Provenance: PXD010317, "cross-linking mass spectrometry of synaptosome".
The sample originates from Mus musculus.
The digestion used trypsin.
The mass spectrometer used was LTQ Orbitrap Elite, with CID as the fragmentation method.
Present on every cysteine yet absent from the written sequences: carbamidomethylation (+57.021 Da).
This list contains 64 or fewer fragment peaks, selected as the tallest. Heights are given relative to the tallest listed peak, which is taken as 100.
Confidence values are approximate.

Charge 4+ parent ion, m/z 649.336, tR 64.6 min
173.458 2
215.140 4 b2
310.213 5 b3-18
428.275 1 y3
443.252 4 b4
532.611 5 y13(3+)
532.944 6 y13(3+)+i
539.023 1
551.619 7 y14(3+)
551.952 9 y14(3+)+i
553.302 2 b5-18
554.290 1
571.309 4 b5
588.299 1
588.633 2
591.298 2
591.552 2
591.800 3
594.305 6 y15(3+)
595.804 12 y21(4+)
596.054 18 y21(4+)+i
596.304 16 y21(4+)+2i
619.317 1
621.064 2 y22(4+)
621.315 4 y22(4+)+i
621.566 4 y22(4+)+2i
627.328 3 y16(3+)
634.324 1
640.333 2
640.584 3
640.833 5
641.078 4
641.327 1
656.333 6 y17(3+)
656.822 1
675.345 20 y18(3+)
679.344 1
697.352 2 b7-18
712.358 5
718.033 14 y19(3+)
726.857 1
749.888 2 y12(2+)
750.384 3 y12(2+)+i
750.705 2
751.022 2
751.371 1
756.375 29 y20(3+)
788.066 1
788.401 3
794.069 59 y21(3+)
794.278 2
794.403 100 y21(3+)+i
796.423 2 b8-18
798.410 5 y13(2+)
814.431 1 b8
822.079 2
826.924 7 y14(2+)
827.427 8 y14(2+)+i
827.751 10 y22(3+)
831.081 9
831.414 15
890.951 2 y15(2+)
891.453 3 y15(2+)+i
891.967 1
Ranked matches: {"LTLDQGSVQGPPTETERIEDRPR": "secure"}
Formula: C108H180N34O40
Theoretical neutral mass: 2593.3096 Da
Cleavages seen: 12 of 22
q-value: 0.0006
Protein: Gamma-tubulin complex component 2 (Tubgcp2, Q921G8)
Protein positions: 778-800